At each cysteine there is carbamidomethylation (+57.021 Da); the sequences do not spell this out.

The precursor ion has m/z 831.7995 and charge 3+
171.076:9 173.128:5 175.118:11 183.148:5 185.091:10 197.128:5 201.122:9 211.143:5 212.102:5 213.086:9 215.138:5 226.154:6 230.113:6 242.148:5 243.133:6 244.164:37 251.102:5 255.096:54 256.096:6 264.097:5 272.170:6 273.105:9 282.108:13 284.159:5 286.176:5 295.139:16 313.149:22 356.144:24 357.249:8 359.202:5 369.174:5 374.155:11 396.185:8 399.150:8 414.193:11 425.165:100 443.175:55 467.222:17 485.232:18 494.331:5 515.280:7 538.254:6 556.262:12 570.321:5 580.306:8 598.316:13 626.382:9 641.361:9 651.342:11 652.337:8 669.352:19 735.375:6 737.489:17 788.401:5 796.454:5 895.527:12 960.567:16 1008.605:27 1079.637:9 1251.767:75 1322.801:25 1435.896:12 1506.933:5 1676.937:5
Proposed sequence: (ac)-TETSLPSQTALAPSTTKPALVLPK (90%)
Modifications: acetylation on the N-terminus
Elemental formula: C111H189N27O37
Precursor mass error: +1.2 ppm
Intensity explained: 57%
Bonds covered: 10 of 23
From protein: Uncharacterized protein (PTTT1_LOCUS33076, A0A8J9T7C7)
Species: Phaeodactylum tricornutum
Precursor neutral mass: 2492.377 Da
Order taken from the database: T1-E2, S4-L5, P6-T9, P13-K17, P18-V21, P23-K24
Peak annotations:
* 244.16 = y2
* 357.25 = y3
* 737.49 = y7
* 1251.77 = y12
* 626.38 = y12^2
* 1322.80 = y13
* 1435.90 = y14
* 1506.93 = y15
* 960.57 = y19^2
* 273.11 = b2
* 374.16 = b3
* 226.15 = y2-18
* 255.10 = b2-18
* 356.14 = b3-18
* 443.18 = b4-18
* 556.26 = b5-18
* 173.13 = SL-28 internal
* 183.15 = LP-28 internal
* 185.09 = PS internal
* 201.12 = SL internal
* 211.14 = LP internal
* 212.10 = QT-18 internal
* 230.11 = QT internal
* 286.18 = TAL internal
* 295.14 = PSQ-18 internal
* 313.15 = PSQ internal
* 485.23 = PSQTA internal
* 494.33 = PALVL internal
* 515.28 = PSTTK internal
* 598.32 = PSQTAL internal

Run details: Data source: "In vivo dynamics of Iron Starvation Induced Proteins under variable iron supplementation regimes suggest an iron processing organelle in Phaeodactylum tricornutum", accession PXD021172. The sample material stems from Phaeodactylum tricornutum. Conditions of this sample: material: cells. Digestion: trypsin. What were the spectra measured on? Q Exactive Plus.